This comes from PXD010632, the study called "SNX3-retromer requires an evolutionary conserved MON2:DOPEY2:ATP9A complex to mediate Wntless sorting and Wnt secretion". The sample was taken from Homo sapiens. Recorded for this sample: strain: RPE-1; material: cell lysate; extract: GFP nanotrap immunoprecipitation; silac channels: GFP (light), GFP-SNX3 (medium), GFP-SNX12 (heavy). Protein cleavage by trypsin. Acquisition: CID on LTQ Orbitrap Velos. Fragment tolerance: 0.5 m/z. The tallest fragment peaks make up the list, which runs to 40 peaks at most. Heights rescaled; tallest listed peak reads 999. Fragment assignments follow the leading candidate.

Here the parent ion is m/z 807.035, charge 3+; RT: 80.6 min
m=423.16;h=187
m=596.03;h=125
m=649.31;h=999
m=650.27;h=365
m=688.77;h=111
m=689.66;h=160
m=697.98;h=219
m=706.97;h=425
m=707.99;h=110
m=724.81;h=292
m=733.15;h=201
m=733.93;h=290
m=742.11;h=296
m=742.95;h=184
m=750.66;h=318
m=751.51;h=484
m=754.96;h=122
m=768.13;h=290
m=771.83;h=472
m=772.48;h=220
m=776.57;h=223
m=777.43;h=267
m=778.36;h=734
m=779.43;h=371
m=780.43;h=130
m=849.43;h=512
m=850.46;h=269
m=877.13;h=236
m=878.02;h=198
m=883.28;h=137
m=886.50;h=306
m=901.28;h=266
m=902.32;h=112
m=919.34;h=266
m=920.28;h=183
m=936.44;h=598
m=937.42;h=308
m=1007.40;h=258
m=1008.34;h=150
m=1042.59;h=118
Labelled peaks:
- y5, 649.31
- y5 13C, 650.27
- b14-H2O++, 697.98
- b14++, 706.97
- y14++, 750.66
- y6, 778.36
- y6 13C, 779.43
- y7, 849.43
- y7 13C, 850.46
- b9-H2O, 901.28
- b9-H2O 13C, 902.32
- b9, 919.34
- b9 13C, 920.28
- y8, 936.44
- y8 13C, 937.42
- y9, 1007.40
- y9 13C, 1008.34
Peptide: TATC[+57.0215]HSSSSPPIDAASAEPYGFR[+10.0083]
Estimated confidence: good
Not ruled out: none close
Elemental formula: C96[13C]6H153N25[15N]4O37S | Theoretical neutral mass: 2418.0786 Da | Share of listed intensity explained: 55% | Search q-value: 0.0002 | Species: Homo sapiens | Neutral mass: 2418.083 Da | Residues the ladder does not order: T1-S9, P10-A14, P19-R23